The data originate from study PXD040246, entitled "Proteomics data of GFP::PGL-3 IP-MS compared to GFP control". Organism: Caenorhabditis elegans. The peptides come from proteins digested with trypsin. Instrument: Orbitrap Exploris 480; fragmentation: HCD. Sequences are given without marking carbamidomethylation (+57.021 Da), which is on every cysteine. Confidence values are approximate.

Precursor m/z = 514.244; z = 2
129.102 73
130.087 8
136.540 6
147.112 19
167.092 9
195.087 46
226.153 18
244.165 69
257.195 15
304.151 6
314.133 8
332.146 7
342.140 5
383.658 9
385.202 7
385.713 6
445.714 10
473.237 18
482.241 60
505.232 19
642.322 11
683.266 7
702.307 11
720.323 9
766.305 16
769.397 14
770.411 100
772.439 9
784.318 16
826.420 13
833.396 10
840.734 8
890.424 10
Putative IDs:
1) HGHM[Oxidation]GFTPK (confident)
Modifications: oxidation on M4
Chemical formula: C45H66N14O12S
Explained intensity: 71%
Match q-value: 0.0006
Taxon: Caenorhabditis elegans
Precursor neutral mass: 1026.473 Da
Order not fixed by the main ion series: M4-F6
Fragment matches: 129.102: y1-H2O; 130.087: y1-NH3; 147.112: y1; 167.092: a2; 195.087: b2; 226.153: y2-H2O; 244.165: y2; 304.151: a3; 314.133: b3-H2O; 332.146: b3; 342.140: b6²⁺; 383.658: b7-H2O²⁺; 445.714: y8²⁺; 482.241: p-CH4SO²⁺; 505.232: p-H2O²⁺; 683.266: b6; 720.323: b7-CH4SO; 766.305: b7-H2O; 769.397: y7-CH4SO; 784.318: b7; 826.420: y8-CH4SO; 833.396: y7; 890.424: y8